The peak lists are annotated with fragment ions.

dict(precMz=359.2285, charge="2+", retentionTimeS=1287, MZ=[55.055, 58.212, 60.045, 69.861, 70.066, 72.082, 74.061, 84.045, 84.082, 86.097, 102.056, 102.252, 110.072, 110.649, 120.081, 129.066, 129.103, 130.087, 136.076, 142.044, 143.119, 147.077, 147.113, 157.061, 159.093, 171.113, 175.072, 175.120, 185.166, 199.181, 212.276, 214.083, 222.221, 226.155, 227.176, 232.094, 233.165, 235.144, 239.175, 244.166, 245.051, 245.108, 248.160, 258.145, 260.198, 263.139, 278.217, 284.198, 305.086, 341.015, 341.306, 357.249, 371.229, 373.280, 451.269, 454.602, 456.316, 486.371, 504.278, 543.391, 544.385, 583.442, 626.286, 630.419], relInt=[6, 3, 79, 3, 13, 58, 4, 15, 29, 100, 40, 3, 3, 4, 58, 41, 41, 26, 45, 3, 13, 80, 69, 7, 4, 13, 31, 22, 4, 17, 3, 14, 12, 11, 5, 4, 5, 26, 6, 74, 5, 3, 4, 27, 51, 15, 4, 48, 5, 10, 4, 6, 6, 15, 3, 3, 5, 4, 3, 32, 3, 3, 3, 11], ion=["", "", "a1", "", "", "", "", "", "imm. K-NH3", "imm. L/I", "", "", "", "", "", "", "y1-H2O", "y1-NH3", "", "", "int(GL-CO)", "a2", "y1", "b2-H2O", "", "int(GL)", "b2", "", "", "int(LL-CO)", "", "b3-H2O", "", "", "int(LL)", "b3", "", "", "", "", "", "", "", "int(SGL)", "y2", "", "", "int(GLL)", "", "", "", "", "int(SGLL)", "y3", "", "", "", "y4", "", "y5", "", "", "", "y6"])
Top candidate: SSGLLLK
Estimated confidence: 0.99
Modifications: none | Mass error: -1.1 ppm | Explained intensity: 57% | Cleavages seen: 6 of 6 | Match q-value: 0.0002 | Species: Sordaria macrospora

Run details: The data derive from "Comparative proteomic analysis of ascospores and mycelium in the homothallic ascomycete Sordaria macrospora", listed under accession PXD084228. Species: Sordaria macrospora. Experimental condition: genotype: wild type; medium: SWG medium. Peptides were generated by digestion with trypsin. Instrument used: Q Exactive HF. Fragmentation used: HCD.